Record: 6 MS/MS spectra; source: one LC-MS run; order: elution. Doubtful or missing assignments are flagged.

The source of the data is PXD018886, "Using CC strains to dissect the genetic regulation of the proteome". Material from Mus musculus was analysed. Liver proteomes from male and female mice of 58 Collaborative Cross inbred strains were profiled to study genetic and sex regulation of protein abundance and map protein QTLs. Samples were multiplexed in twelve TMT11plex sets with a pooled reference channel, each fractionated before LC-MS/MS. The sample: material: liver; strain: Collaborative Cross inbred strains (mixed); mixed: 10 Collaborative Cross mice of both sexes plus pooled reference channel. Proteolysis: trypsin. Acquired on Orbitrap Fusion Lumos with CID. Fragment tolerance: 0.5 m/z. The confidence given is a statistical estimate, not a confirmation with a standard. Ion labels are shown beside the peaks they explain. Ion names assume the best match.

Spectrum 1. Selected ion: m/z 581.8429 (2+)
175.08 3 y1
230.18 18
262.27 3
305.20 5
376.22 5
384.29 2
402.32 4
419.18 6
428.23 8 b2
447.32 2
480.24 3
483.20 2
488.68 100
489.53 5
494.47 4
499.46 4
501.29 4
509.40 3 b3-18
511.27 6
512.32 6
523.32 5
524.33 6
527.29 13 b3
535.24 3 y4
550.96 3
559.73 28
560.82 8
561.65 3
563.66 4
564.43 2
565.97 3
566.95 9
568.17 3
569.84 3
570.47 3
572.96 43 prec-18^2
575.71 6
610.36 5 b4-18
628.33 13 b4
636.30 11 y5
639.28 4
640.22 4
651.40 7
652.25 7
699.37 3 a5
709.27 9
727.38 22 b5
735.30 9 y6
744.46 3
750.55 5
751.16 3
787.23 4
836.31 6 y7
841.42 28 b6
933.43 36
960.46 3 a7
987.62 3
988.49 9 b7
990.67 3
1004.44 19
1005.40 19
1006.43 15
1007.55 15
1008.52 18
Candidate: [TMT6plex]-PTVTVNFR
Confidence in the match: firm, 99%
Precursor mass error: +0.3 ppm | Protein match: Eukaryotic translation initiation factor 4 gamma 1 (Eif4g1, Q6NZJ6) | Position in protein: 837-844 | Taxon: Mus musculus

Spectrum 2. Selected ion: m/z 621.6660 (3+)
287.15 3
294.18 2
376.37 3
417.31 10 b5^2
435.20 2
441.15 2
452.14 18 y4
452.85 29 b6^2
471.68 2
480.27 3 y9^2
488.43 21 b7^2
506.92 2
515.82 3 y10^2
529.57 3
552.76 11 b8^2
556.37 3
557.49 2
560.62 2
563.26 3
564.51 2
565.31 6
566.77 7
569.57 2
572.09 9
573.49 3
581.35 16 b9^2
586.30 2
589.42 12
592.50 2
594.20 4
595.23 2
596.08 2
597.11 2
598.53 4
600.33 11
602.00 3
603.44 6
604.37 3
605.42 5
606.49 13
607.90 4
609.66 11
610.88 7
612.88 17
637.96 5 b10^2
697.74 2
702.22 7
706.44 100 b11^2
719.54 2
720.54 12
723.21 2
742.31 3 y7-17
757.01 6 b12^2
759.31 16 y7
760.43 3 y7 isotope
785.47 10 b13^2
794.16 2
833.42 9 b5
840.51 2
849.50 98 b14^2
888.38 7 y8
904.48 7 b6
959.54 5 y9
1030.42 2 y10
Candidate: [TMT6plex]-TELFIAAEGIHTGQF
Confidence in the match: firm, 99%
Precursor mass error: -0.8 ppm

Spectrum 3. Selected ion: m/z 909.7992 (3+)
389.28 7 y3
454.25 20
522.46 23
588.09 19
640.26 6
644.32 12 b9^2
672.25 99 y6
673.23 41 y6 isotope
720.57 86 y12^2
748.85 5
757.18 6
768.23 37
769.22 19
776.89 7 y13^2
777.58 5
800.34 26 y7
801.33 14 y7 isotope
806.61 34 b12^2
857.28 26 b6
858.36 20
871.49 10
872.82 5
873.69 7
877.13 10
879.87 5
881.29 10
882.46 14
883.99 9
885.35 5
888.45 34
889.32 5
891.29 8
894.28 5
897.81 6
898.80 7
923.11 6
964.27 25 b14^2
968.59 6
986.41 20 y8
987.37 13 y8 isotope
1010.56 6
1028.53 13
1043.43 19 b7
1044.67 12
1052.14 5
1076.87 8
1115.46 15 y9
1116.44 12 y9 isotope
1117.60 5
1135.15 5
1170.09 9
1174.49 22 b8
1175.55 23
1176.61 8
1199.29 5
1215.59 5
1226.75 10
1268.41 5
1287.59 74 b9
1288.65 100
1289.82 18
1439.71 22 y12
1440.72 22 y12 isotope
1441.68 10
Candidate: [TMT6plex]-LGDQDVWMLPQVEWQPGETLR selected as M+1
Confidence in the match: tentative, 50%
Other candidates: [TMT6plex]-LGDQ[Deamidated]DVWMLPQVEWQPGETLR (speculative, 30%); none of these (speculative, 20%)

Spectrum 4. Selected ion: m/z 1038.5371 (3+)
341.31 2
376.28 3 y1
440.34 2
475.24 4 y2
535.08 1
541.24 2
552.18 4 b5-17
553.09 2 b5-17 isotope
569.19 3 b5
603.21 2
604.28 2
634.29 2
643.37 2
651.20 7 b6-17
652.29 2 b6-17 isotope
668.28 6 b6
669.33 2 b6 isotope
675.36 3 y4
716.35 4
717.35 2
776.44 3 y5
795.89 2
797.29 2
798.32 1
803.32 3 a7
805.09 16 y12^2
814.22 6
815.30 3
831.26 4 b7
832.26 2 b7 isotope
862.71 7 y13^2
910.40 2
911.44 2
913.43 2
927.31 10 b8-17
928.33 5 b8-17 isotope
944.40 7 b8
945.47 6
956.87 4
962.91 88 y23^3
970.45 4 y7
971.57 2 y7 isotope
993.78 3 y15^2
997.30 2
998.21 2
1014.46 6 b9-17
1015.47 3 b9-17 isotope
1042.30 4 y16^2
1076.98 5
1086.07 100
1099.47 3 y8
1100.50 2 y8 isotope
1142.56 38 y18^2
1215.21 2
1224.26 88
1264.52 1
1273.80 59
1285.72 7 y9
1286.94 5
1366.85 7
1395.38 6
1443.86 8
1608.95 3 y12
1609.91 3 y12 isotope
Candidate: NNPGWVYISPFDDPLIWEGHTSLVK[TMT6plex]
Confidence in the match: firm, 99%
Precursor mass error: +1.1 ppm | Protein match: L-serine dehydratase/L-threonine deaminase (Sds, Q8VBT2) | Position in protein: 126-150 | Taxon: Mus musculus

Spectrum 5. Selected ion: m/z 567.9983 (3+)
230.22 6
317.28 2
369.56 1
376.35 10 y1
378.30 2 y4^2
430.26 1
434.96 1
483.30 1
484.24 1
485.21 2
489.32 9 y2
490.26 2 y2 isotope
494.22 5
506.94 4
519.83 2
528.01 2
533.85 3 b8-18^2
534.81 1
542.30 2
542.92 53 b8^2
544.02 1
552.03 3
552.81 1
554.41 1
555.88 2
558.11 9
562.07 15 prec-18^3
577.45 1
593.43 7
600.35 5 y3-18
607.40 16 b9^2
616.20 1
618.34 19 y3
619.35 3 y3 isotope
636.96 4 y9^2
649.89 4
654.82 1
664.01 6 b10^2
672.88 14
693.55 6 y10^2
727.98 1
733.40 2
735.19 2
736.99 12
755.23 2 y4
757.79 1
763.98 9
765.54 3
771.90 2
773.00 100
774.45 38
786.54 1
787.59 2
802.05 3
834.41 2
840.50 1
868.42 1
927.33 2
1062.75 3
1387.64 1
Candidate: [TMT6plex]-SIFSAVLDELK[TMT6plex] with a sodium ion in place of a proton (+21.982 Da) (unlocalised)
Confidence in the match: good, 90%
Protein match: Carbamoyl-phosphate synthase [ammonia], mitochondrial (Cps1, Q8C196) | Position in protein: 1090-1100 | Taxon: Mus musculus

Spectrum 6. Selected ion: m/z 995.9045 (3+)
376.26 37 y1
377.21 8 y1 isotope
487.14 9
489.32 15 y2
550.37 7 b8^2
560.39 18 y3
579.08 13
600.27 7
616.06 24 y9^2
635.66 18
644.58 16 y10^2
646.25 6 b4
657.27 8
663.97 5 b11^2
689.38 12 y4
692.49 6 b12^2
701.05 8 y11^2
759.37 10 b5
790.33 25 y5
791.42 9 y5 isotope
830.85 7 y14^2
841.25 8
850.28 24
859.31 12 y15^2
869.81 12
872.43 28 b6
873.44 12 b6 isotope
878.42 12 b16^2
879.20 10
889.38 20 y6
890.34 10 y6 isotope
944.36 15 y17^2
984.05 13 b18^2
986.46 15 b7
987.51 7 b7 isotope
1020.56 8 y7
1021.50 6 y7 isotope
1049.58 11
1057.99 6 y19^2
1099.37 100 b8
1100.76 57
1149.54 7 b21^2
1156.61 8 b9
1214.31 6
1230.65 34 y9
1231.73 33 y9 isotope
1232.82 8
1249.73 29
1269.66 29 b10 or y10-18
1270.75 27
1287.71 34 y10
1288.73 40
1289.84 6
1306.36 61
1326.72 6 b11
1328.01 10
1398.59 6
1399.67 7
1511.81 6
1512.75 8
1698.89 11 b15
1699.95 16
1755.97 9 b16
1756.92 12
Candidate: [TMT6plex]-SITDIINIGIGGSDLGPLMVTEALK[TMT6plex]
Confidence in the match: firm, 99%
Precursor mass error: +1.4 ppm